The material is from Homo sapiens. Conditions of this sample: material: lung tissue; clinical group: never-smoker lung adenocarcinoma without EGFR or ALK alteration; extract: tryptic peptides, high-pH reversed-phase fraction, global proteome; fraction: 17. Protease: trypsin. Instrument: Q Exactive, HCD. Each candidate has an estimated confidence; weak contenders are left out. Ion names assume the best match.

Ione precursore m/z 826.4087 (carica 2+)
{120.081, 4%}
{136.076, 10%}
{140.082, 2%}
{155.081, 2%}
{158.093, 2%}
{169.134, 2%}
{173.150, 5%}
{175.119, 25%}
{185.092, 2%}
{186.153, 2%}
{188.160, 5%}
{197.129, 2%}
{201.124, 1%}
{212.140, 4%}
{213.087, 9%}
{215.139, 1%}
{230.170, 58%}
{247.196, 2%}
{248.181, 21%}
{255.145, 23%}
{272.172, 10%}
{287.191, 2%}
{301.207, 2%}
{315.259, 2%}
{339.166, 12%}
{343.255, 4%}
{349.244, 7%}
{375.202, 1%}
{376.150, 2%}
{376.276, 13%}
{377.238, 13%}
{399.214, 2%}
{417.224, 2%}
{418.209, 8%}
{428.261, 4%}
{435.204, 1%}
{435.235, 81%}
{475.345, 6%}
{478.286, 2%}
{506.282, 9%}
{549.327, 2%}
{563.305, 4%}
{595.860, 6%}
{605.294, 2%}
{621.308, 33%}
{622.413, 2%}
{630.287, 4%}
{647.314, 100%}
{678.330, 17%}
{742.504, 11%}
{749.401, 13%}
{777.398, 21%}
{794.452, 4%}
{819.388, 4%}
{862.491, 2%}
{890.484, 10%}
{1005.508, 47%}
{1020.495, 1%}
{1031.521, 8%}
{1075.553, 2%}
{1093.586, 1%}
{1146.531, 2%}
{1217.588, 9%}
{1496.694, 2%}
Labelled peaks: y(1) +R 175.119; y(2) +P 272.172; y(3) +Y 435.235; y(5) +PD 647.314; y(9) 1031.521; b(1) +(tmt)-F 377.238; b(2) +E 506.282; b(3) +D 621.308; b(4) +G 678.330; b(5) +V 777.398; b(6) +L 890.484; b(7) +D 1005.508; b(9) +PD 1217.588; y(1)-NH3 158.093; y(2)-NH3 255.145; y(3)-H2O 417.224; y(3)-NH3 418.209; y(5)-NH3 630.287; a(1) 349.244; a(2) 478.286; a(5) 749.401; a(6) 862.491; internal DP-CO 185.092; internal DP 213.087; internal PDY 376.150; F immonium 120.081; Y immonium 136.076; whole tag 230.170
Hits:
- (tmt)-FEDGVLDPDYPR	99%
Precursor mass error: -3.9 ppm
Cleavages seen: 10 of 11
Measured neutral mass: 1650.803 Da
Residues the ladder does not order: P8-D9